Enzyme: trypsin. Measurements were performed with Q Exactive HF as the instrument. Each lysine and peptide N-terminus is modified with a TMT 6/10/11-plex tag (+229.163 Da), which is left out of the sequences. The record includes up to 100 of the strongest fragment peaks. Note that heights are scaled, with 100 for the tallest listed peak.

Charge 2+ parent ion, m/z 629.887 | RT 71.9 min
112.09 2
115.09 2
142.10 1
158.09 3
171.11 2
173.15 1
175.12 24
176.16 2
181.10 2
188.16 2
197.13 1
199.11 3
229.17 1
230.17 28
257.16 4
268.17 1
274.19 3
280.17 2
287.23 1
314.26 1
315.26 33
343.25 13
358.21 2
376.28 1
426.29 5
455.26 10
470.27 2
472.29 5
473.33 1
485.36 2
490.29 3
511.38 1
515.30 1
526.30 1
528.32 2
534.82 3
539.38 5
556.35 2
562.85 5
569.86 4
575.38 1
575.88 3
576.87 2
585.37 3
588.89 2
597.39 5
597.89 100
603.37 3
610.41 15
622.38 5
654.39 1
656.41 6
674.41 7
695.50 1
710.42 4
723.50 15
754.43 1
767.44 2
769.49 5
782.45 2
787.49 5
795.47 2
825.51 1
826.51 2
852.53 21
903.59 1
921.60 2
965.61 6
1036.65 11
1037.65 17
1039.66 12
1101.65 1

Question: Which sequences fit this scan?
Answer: IM[+15.9949]LALPTVR - 99%

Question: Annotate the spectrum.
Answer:
112.09,immonium R-NH3
158.09,y1-NH3
175.12,y1
230.17,whole tag
257.16,y2-NH3
274.19,y2
315.26,a1
343.25,b1
358.21,y3-NH3
426.29,b2-CH4SO
455.26,y4-NH3
472.29,y4
490.29,b2
539.38,b3-CH4SO
575.38,a3
585.37,y5
597.89,prec-CH4SO 2+
603.37,b3
610.41,b4-CH4SO
656.41,y6
674.41,b4
723.50,b5-CH4SO
769.49,y7
787.49,b5
852.53,y8-CH4SO
921.60,b7-CH4SO